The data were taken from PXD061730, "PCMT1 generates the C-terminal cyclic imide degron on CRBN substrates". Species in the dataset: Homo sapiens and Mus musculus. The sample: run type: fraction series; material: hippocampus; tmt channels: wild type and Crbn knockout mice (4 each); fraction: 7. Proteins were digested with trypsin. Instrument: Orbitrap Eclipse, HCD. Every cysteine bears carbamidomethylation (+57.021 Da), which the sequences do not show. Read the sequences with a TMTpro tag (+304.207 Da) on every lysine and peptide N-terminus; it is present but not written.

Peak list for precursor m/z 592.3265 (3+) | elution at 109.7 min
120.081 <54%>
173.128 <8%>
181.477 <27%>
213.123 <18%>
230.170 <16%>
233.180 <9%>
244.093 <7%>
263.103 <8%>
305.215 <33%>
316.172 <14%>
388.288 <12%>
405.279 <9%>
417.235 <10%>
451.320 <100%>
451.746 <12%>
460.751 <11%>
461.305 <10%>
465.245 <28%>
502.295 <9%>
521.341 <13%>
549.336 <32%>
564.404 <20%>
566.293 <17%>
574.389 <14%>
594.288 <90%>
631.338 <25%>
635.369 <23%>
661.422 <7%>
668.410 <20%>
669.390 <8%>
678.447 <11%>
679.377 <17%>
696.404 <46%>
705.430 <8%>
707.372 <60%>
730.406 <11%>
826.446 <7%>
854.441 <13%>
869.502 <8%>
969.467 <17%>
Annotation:
* 451.32 = y1 +K
* 564.40 = y2 +L
* 678.45 = y3 +N
* 465.25 = b1 +C
* 594.29 = b2 +E
* 707.37 = b3 +L
* 854.44 = b4 +F
* 969.47 = b5 +D
* 661.42 = y3-NH3
* 566.29 = a2
* 679.38 = a3
* 826.45 = a4
* 244.09 = internal DQ
* 263.10 = internal FD
* 120.08 = Imm-F
* 305.22 = tag ion
First choice: CELFDQNLK
Conf.: confident
Formula: C66[13C]14H129N15[15N]4O23S
Calculated mass: 1773.9581 Da
Error: -0.2 ppm
Measured neutral mass: 1773.958 Da